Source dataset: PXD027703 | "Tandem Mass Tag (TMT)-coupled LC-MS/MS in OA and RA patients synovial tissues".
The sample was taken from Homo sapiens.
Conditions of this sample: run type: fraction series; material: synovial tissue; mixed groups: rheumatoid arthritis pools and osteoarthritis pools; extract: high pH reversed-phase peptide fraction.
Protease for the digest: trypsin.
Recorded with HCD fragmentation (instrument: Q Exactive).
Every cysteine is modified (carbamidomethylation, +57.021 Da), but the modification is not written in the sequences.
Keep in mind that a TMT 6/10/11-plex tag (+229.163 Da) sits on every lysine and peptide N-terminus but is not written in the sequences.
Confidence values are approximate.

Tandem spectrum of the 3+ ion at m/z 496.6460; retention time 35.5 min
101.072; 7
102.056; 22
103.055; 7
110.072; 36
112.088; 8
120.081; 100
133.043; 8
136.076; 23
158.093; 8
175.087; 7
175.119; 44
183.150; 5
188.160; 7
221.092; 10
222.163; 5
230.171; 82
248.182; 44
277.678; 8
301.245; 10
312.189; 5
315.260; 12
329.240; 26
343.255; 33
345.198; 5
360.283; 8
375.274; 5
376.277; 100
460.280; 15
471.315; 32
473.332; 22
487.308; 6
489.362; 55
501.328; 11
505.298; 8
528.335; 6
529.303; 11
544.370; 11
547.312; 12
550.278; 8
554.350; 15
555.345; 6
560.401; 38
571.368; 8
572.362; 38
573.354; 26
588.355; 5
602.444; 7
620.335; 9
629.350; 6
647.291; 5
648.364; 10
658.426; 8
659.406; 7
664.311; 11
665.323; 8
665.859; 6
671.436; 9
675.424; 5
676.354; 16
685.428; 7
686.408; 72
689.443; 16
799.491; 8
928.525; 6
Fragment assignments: imm Q 101.072, imm E 102.056, cleaved tag 230.171, a1 315.260, b1 343.255, y1 376.277, b2 471.315, y2 489.362, a3 544.370, b3-H2O 554.350, y3 560.401, b3 572.362, y4-H2O 671.436, b4 686.408, y4 689.443, b5 799.491, b6 928.525
Possible identities:
1) LQTNIEALK	99%
Explained intensity: 47%
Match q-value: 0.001
Protein match: Myoferlin (MYOF, Q9NZM1)
Residues: 667-675
Organism: Homo sapiens
Neutral mass: 1486.916 Da
Order taken from the database: none